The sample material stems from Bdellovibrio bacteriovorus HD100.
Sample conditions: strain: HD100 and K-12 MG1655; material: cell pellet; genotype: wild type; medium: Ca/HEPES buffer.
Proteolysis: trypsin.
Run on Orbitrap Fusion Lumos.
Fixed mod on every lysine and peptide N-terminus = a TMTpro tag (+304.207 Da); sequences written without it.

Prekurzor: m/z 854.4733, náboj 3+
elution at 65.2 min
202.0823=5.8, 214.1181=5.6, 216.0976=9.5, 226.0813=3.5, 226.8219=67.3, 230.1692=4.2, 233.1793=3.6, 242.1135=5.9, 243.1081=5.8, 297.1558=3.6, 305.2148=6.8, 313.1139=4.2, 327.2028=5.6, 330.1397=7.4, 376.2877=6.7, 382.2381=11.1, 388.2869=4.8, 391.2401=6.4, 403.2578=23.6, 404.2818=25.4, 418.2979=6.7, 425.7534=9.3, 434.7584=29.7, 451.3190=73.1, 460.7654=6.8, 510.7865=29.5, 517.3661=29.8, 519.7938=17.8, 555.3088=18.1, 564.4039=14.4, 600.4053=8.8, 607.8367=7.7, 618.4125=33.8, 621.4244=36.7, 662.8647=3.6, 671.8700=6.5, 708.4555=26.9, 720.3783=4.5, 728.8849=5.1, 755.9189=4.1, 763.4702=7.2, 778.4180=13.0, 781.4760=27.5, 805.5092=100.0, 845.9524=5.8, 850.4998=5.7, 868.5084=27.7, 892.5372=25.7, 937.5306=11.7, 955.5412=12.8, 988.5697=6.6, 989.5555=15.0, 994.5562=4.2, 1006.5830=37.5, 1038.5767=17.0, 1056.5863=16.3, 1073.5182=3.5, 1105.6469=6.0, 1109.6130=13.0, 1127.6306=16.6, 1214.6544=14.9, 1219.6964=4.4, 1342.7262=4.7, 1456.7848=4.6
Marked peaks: 202.08: NS internal; 214.12: NV internal; 216.10: SQ internal; 242.11: PSG internal; 243.11: QN internal; 305.21: cleaved tag; 330.14: SQN internal; 376.29: a1; 403.26: y5++; 404.28: b1; 451.32: y1; 517.37: b2; 564.40: y2; 600.41: b3-H2O; 618.41: b3; 621.42: y3; 708.46: y4; 763.47: b4-H2O; 781.48: b4; 805.51: y5; 850.50: b5-H2O; 868.51: b5; 892.54: y6; 937.53: b6-H2O; 955.54: b6; 988.57: y7-H2O; 989.56: y7-NH3; 1006.58: y7; 1038.58: b7-H2O; 1056.59: b7; 1105.65: y8; 1109.61: b8-H2O; 1127.63: b8; 1214.65: b9; 1219.70: y9; 1342.73: b10
Shortlist:
1) VLTYSSTASQNVNSPSGLK, probability 0.99
PTMs: only the fixed ones; Monoisotopic mass: 2560.3994 Da; Error: -0.5 ppm; Share of listed intensity explained: 70%; Cleavages seen: 18 of 18; Protein: Putative fibronectin type III domain protein (Bd2866, Q6MJB5); Location: 1083-1101; Observed mass: 2560.398 Da; Stretches of unproven order: none